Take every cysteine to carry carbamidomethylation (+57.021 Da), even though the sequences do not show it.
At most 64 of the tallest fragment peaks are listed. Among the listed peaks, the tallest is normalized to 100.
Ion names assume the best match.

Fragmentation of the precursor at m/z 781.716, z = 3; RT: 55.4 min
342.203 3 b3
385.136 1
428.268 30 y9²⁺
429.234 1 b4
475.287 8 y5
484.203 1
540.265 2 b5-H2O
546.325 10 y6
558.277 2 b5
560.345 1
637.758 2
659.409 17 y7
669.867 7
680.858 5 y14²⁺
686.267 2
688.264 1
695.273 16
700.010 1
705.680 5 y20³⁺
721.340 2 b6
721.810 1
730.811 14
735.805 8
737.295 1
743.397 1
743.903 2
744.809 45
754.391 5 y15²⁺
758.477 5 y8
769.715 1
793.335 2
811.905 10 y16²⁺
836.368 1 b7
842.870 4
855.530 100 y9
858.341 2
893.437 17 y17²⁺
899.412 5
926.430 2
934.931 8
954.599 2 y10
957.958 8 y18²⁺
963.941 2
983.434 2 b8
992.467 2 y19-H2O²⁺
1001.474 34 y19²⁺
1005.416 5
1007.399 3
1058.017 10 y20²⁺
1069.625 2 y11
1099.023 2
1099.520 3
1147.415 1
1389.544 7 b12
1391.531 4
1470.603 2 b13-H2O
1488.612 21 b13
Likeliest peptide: DLLSEYDFPGDDVPVIAGSALK plus a sodium ion in place of a proton (+21.982 Da), site not determined (prob. 0.90)
Protein: Elongation factor Tu (tuf, P64028) | Residues: 156-177 | Taxon: Staphylococcus aureus

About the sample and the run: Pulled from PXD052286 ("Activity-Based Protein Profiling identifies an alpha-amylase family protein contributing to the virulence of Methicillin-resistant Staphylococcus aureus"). Taxon: Staphylococcus aureus. Sample details: strain: USA300 JE2; material: cells; medium: tryptic soy agar with 100 mM MgCl2; time: 24 h growth; extract: streptavidin enrichment of probe-labelled proteins. The sample was digested using trypsin. Instrument used: LTQ Orbitrap. Fragmentation used: CID.